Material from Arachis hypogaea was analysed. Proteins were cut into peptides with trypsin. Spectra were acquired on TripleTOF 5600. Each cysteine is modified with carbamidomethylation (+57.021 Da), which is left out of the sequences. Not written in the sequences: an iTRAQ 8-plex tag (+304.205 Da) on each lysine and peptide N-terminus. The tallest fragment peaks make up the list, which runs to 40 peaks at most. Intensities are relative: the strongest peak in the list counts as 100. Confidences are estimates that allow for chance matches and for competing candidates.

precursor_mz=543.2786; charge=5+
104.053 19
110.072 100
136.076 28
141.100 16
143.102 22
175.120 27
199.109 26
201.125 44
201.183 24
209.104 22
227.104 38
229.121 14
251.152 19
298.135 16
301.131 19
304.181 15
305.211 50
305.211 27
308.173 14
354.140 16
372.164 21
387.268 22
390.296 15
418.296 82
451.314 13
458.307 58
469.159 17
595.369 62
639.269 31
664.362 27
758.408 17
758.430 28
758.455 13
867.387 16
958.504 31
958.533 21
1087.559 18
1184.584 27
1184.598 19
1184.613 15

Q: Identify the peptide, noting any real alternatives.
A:
1. LMDIDSEHLGIPEAEYHAIVR, firm

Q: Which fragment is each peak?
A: 104.053 imm. M; 110.072 imm. H; 136.076 imm. Y; 175.120 y1; 199.109 int PE-CO; 209.104 int HA; 227.104 int PE; 251.152 int HL; 301.131 int YH; 305.211 tag ion; 308.173 int HLG; 354.140 int SEH; 372.164 int YHA; 387.268 y3; 390.296 a1; 418.296 b1; 458.307 y4; 595.369 y5; 664.362 b3; 758.430 y6; 958.504 y8; 1087.559 y9; 1184.613 y10

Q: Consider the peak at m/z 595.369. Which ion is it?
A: The signal at m/z 595.369 is annotated y5: the last 5 residues (HAIVR), charge 1+.

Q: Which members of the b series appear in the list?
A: b1 and b3.